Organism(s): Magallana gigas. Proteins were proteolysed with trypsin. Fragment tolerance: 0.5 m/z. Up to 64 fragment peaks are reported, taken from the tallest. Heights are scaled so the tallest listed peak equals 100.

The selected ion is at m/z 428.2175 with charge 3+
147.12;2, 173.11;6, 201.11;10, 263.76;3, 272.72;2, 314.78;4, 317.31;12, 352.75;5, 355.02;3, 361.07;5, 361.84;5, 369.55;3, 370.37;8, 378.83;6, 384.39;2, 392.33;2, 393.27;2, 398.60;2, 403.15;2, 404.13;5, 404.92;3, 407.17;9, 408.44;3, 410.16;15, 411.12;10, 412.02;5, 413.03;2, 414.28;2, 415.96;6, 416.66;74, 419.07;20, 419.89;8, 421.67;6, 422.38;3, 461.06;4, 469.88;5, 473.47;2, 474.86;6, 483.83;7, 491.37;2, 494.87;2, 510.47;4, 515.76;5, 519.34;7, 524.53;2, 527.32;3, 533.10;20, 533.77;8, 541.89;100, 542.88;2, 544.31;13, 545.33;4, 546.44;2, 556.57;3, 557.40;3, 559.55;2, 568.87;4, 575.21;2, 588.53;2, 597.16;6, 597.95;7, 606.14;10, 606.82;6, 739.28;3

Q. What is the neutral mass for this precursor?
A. 1281.631 Da, calculated as (m/z − 1.00728) × 3.

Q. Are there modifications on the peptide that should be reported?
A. No, none.

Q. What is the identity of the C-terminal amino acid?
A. That is lysine (K).

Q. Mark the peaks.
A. 147.12 y1; 317.31 y3; 416.66 y4; 544.31 y5; 541.89 y10^2; 606.14 y11^2; 201.11 b2; 739.28 b7; 173.11 a2; 533.10 y10-H2O^2 or y10-NH3^2; 545.33 y5 iso1

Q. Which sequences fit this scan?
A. AETHDGQQVAVK (very high, 99%)

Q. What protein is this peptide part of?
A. ABC1 atypical kinase-like domain-containing protein (A0A8W8MYX9), residues 216 to 227 (shared; other genes: 1).

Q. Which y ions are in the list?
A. y1, y3, y4, y5, y10 and y11.